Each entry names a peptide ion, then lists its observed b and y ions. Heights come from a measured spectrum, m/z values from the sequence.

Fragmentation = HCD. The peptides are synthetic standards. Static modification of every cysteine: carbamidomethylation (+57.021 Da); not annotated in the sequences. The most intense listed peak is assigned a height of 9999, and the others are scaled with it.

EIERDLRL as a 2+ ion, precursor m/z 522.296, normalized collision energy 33
643.305;9999 "b5"
401.287;7699 "y3"
288.203;4099 "y2"
132.102;2400 "y1"
456.749;2300 "b7++"
457.775;1200 "y7++"
336.711;1000 "y5++"
672.415;700 "y5"
243.134;600 "b2"
401.233;600 "y6++"
516.314;500 "y4"
528.278;400 "b4"
756.389;400 "b6"
912.490;400 "b7"

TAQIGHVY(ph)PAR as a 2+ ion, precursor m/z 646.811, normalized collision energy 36
879.387;9999 "y7"
685.307;5497 "y5"
586.238;4199 "y4"
301.151;3701 "b3"
411.687;3401 "y6++"
343.209;3100 "y3"
822.366;3100 "y6"
992.471;3000 "y8"
175.119;2700 "y1"
440.197;2600 "y7++"
173.092;2400 "b2"
496.739;1400 "y8++"
608.315;800 "b6"
596.287;700 "y10++"
707.383;600 "b7"
414.235;300 "b4"
950.413;300 "b8"
246.156;200 "y2"
471.256;200 "b5"
560.769;200 "y9++"

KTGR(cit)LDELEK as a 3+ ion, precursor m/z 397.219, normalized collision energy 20
633.309;9999 "y5"
518.282;5400 "y4"
389.239;4799 "y3"
147.113;2199 "y1"
276.155;2099 "y2"
746.393;1899 "y6"
317.158;1800 "y5++"
373.700;1800 "y6++"
444.257;1500 "b4"
222.632;600 "b4++"
230.150;600 "b2"
672.367;500 "b6"
259.645;400 "y4++"
557.341;400 "b5"
195.123;300 "y3++"
336.687;300 "b6++"
801.410;300 "b7"
279.174;200 "b5++"
287.171;100 "b3"

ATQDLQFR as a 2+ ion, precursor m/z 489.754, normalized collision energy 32
678.357;9999 "y5"
806.416;7597 "y6"
563.330;5097 "y4"
322.187;3401 "y2"
450.246;3300 "y3"
173.092;2600 "b2"
175.119;2500 "y1"
416.178;500 "b4"
454.235;400 "y7++"
907.463;400 "y7"
403.711;300 "y6++"
282.169;200 "y4++"
529.262;100 "b5"

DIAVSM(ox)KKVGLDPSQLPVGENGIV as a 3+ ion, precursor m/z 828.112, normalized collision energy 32
300.155;9999 "b3"
229.118;5400 "b2"
849.958;4299 "b16++"
399.224;2300 "b4"
637.345;2300 "b12++"
793.416;2199 "b15++"
784.420;2099 "y8"
231.170;1400 "y2"
1126.583;1400 "b22++"
118.086;1200 "y1"
948.019;1200 "b18++"
1273.682;1200 "b12"
486.256;900 "b5"
523.289;900 "b10++"
1041.051;800 "b20++"
729.387;600 "b14++"
976.530;600 "b19++"
889.481;500 "b8"
898.485;500 "b17++"
988.550;500 "b9"
1045.571;500 "b10"
633.291;300 "b6"
288.192;200 "y3"
579.831;200 "b11++"
588.299;200 "y6"
685.871;200 "b13++"
897.504;200 "y9"
1042.556;200 "y20++"
1158.655;200 "b11"

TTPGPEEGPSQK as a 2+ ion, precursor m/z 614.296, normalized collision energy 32
513.249;9999 "y10++"
1025.490;1800 "y10"
436.211;1500 "y8++"
928.437;1100 "y9"
871.416;800 "y8"
203.103;700 "b2"
516.278;700 "y5"
583.272;500 "b6"
645.320;500 "y6"
147.113;300 "y1"
464.722;300 "y9++"
459.256;200 "y4"
563.772;200 "y11++"
774.363;200 "y7"

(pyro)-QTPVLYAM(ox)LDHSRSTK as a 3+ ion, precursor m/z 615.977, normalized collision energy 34
719.361;9999 "y12++"
662.819;8798 "y11++"
581.288;5600 "y10++"
409.208;5297 "b4"
715.385;4599 "y6"
310.140;3899 "b3"
768.896;2700 "y13++"
830.411;2500 "y7"
545.769;1899 "y9++"
943.496;1800 "y8"
578.326;1600 "y5"
358.196;1100 "y6++"
147.113;900 "y1"
472.251;800 "y8++"
522.292;800 "b5"
817.422;800 "y14++"
213.087;600 "b2"
335.193;600 "y3"
1161.568;600 "y10"
1090.531;500 "y9"
248.160;400 "y2"
415.709;400 "y7++"
491.294;400 "y4"
685.356;100 "b6"

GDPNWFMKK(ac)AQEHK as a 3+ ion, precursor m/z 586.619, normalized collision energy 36
612.310;9999 "y5"
782.416;9398 "y6"
744.874;9101 "y11++"
284.172;7402 "y2"
687.853;6899 "y10++"
594.813;6801 "y9++"
910.510;6801 "y7"
1041.551;6498 "y8"
173.056;5698 "b2"
793.401;5297 "y12++"
1188.619;4899 "y9"
147.113;3899 "y1"
455.759;3798 "y7++"
521.279;3601 "y8++"
541.273;2099 "y4"
391.711;700 "y6++"
413.214;700 "y3"
1374.699;700 "y10"

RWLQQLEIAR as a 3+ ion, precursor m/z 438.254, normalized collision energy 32
488.283;9999 "y4"
456.272;6601 "b3"
584.330;6401 "b4"
601.367;6098 "y5"
712.389;5497 "b5"
359.240;5000 "y3"
175.119;3000 "y1"
246.156;1999 "y2"
729.425;1800 "y6"
343.188;1300 "b2"
292.669;1100 "b4++"
301.187;400 "y5++"
356.698;400 "b5++"
825.473;400 "b6"
954.516;200 "b7"
180.124;100 "y3++"

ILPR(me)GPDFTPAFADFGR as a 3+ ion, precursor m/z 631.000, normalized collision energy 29
880.431;9999 "y8"
440.719;6801 "y8++"
832.913;5698 "y15++"
712.341;5297 "y6"
1011.562;5000 "b9"
783.378;2800 "y7"
565.273;2700 "y5"
379.209;2500 "y3"
910.515;1999 "b8"
763.446;1700 "b7"
227.175;1600 "b2"
494.236;1400 "y4"
784.386;1200 "y14++"
491.243;500 "y9++"
506.285;400 "b9++"
554.811;400 "b10++"
356.674;300 "y6++"
889.455;300 "y16++"
981.479;300 "y9"
1179.652;300 "b11"
175.119;200 "y1"
590.330;200 "b11++"
1128.547;200 "y10"
455.761;100 "b8++"
494.345;100 "b4"